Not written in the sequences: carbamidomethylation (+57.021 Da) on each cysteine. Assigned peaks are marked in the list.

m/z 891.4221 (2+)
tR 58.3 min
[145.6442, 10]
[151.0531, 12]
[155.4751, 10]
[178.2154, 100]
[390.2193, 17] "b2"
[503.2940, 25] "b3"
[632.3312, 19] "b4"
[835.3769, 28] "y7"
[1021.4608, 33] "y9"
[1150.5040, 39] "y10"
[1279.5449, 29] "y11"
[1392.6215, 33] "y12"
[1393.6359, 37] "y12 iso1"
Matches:
#1 K[GG]FLEESVSMSPEER: 90%
Formula: C75H120N20O28S
Calculated monoisotopic mass: 1780.8302 Da
Precursor error: -0.3 ppm
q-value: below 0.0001
Protein match: Ubiquitin carboxyl-terminal hydrolase isozyme L3 (UCHL3, P15374)
Position in protein: 121-134
Stretches of unproven order: K1-F2, S6-V7, S8-R14

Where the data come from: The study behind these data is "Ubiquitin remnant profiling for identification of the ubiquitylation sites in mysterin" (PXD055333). The sample is from Homo sapiens. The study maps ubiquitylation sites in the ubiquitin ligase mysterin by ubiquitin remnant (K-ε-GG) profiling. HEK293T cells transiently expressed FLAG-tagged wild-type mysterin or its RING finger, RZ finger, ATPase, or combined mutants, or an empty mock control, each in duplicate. Conditions of this sample: strain: HEK293T; material: cells; genotype: mysterin RING finger mutant (H4014N) overexpression; extract: K-ε-GG ubiquitin remnant peptide enrichment. The enzyme used for digestion was trypsin. The instrument in this experiment was Orbitrap Fusion Lumos; ions were fragmented by HCD.